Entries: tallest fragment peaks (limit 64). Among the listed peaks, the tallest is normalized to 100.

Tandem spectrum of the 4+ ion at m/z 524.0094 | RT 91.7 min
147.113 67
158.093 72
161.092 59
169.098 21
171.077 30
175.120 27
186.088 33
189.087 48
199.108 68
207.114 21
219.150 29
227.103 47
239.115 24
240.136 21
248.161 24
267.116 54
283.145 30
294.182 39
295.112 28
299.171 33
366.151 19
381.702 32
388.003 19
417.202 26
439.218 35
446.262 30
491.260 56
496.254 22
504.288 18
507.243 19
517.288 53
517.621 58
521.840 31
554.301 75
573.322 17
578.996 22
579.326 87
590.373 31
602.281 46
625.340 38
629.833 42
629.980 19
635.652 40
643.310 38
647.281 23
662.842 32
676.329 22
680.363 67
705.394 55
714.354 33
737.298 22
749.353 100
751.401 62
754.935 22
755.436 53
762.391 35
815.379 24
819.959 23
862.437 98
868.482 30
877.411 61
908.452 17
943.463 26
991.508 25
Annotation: 147.11 -> y1 | 294.18 -> y2 | 554.30 -> y4 | 625.34 -> y5 | 762.39 -> y6 | 381.70 -> y6^2 | 991.51 -> y8 | 496.25 -> y8^2 | 629.83 -> y11^2 | 680.36 -> y12^2 | 635.65 -> y17^3 | 189.09 -> b2 | 602.28 -> b12^2 | 171.08 -> b2-18 | 161.09 -> a2
Match: STSSSFHTPAVTQHAPYFK 99%
Molecular formula: C95H137N25O29 | Precursor mass error: +3.4 ppm | Backbone bonds with an ion: 10 of 18 | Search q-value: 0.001 | Precursor neutral mass: 2092.008 Da | Termini: one end was not made by the enzyme | Residues the ladder does not order: S1-T2, S3-H7, P9-V11, P16-Y17

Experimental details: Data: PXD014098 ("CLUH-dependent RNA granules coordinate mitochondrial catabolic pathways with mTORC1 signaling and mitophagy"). Biological source: Mus musculus. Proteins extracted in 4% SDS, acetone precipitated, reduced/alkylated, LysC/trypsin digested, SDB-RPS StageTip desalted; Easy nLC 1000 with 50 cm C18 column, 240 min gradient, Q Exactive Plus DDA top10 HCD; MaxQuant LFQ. Experimental condition: material: primary hepatocytes; genotype: liver-specific Cluh knockout. The digesting enzyme was trypsin. MS/MS fragmentation: HCD.